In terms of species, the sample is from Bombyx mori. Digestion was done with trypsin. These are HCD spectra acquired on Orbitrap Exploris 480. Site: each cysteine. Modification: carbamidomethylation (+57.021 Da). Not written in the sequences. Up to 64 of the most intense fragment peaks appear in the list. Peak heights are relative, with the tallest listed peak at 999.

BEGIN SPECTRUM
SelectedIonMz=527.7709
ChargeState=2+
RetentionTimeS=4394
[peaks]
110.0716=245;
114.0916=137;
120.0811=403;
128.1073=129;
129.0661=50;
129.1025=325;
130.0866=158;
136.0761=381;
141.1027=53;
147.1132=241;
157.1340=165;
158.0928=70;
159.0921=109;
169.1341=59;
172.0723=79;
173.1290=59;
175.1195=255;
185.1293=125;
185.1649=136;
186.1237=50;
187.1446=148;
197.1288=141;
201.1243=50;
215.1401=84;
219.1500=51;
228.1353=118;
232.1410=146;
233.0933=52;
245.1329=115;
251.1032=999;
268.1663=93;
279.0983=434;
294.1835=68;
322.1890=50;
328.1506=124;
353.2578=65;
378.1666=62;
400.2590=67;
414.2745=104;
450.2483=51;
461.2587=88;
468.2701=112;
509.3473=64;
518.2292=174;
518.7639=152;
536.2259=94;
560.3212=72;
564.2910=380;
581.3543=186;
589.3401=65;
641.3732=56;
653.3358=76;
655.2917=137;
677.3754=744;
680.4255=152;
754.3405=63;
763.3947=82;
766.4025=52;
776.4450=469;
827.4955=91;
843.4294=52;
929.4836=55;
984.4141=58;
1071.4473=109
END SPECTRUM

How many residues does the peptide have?
8 residues long.

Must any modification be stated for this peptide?
No.

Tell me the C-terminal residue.
R = arginine.

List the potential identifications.
DYVLNQFR, very strong, 99%

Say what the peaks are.
175.1195 [y1], 322.1890 [y2], 450.2483 [y3], 564.2910 [y4], 677.3754 [y5], 776.4450 [y6], 279.0983 [b2], 378.1666 [b3], 158.0928 [y1-17], 251.1032 [a2], 518.7639 [prec-18^2+], 228.1353 [internal LN], 120.0811 [imm. F], 136.0761 [imm. Y]

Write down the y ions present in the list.
y1, y2, y3, y4, y5 and y6.

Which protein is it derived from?
RNA helicase (A0A8R2HLW7), residues 447 to 454; the same sequence is also encoded elsewhere (other genes: 1).